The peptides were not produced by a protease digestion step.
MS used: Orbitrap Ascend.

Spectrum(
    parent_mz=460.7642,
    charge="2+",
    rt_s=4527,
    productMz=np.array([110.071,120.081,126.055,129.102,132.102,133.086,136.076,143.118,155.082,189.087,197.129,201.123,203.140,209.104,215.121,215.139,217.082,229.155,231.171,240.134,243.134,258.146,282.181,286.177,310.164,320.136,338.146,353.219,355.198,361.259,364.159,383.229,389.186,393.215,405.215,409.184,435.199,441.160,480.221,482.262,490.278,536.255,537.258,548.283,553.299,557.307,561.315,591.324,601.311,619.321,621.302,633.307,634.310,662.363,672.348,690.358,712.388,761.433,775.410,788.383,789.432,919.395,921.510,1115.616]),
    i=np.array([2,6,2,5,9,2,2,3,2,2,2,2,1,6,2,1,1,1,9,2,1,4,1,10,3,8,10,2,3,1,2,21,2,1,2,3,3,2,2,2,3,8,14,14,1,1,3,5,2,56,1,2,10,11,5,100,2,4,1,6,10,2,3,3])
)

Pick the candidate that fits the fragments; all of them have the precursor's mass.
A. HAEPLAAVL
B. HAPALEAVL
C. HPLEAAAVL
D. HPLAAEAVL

A; HAEPLAAVL. b and y ions with a match: 10 for A, 8 for B, 7 for C and 7 for D.

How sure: almost certain, 99%
Matched peaks: y1 (132.102), y2 (231.171), b2 (209.104), b3 (338.146), b4 (435.199), b5 (548.283), b6 (619.321), b6^2+ (310.164), b7 (690.358), b8 (789.432), b3-H2O (320.136), b6-H2O (601.311), b7-H2O (672.348), a6 (591.324), a7 (662.363), a8 (761.433), internal-PLA (282.181), internal-PLAA (353.219), immonium H (110.071)
Likely co-fragmented peptide: KEFMPPGL/2 at m/z 459.74, with b2 (258.146), y3 (286.177), y4 (383.229), b3 (405.215), b4 (536.255), b5 (633.307)